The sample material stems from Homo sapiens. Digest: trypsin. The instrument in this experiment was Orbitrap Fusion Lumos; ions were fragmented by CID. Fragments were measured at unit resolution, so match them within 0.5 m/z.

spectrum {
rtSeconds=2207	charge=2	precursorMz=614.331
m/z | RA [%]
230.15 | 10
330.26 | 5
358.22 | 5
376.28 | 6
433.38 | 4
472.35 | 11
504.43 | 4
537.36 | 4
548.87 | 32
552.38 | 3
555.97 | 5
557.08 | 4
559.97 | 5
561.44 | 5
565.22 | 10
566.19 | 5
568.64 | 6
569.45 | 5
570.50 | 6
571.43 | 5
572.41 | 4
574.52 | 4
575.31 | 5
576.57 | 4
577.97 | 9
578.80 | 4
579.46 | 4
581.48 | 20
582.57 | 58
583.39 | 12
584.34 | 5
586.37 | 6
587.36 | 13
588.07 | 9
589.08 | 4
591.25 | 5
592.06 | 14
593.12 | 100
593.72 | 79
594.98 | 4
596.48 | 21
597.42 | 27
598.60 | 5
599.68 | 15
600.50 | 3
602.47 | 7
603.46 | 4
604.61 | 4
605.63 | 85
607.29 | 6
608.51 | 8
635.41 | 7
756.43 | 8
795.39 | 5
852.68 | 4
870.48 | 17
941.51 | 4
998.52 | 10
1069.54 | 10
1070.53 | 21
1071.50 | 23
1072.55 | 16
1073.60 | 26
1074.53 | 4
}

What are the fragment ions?
y1 +K[+229.1629] = 376.28, y2 +G = 433.38, y4 +YC[+57.0215] = 756.43, y5 +N = 870.48, y6 +A = 941.51, b2 +[+229.1629]-GA = 358.22, b3 +N = 472.35, b4 +Y = 635.41, b5 +C[+57.0215] = 795.39, y3-H2O = 575.31, a2 = 330.26, p-H2O++ = 605.63

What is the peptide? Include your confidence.
[+229.1629]-GANYC[+57.0215]GK[+229.1629] (high)

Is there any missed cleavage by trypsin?
It has none.

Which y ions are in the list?
y1, y2, y4, y5 and y6.

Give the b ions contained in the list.
b2, b3, b4 and b5.

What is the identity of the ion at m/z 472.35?
m/z 472.35 is labelled b3, which refers to the first 3 residues (GAN), charge 1+.